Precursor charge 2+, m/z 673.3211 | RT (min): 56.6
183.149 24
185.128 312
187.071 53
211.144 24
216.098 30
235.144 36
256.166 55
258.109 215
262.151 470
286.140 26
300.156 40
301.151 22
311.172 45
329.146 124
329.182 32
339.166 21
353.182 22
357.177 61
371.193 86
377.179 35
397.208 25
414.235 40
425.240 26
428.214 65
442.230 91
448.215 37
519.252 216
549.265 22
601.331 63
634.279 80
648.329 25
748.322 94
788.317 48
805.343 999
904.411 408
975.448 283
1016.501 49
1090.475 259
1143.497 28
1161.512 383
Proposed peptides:
1. AIADAVGNDAADSR | 99%
Calculated monoisotopic mass: 1344.6270 Da; Precursor mass error: +0.5 ppm; Share of listed intensity explained: 87%; Cleavages seen: 11 of 13; Protein match: Fumarate hydratase class I (fumA, Q8KE57); Species: Chlorobaculum tepidum; Precursor neutral mass: 1344.628 Da; Residues the ladder does not order: A1-I2, S13-R14
Fragment assignments:
185.128  b2
187.071  int. AD
256.166  b3
258.109  int. ADA
262.151  y2
286.140  int. DAV
300.156  int. IAD
353.182  b4-H2O
357.177  int. ADAV
371.193  b4
377.179  y3
414.235  a5
442.230  b5
448.215  y4
519.252  y5
634.279  y6
748.322  y7
788.317  y8-NH3
805.343  y8
904.411  y9
975.448  y10
1090.475  y11
1143.497  y12-H2O
1161.512  y12

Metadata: Sample from Chlorobaculum tepidum TLS. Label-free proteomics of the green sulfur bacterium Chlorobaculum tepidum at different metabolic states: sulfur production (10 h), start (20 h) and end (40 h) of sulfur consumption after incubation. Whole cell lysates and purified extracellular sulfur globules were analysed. Recorded for this sample: material: whole cell lysate; time: 40 hours post incubation. Digested with trypsin. The data were collected using HCD fragmentation.